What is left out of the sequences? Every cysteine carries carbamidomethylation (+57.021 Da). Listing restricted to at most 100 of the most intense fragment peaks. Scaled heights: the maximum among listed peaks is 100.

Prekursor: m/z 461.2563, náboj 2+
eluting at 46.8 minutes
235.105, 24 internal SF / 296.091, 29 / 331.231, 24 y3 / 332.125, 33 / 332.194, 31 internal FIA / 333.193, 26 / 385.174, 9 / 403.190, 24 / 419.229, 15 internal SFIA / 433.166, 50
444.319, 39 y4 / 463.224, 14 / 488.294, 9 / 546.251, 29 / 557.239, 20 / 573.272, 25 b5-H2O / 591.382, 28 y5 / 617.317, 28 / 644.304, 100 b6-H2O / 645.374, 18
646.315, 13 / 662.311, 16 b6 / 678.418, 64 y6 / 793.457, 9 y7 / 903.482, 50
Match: QDSFIAIK (secure)
Calculated monoisotopic mass: 920.4967 Da; Matched intensity: 52%; Bonds covered: 6 of 7; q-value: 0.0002; Protein: Uncharacterized protein (SAMN05444388_103401, A0A1M5LAX0); Residues: 204-211; Taxon: Flavobacterium johnsoniae; Precursor neutral mass: 920.498 Da; Order not fixed by the main ion series: I7-K8

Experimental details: The origin of the sample is Flavobacterium johnsoniae. Sample conditions: medium: CYE medium. Digestion enzyme: trypsin. Tandem mass spectra were obtained on timsTOF Pro.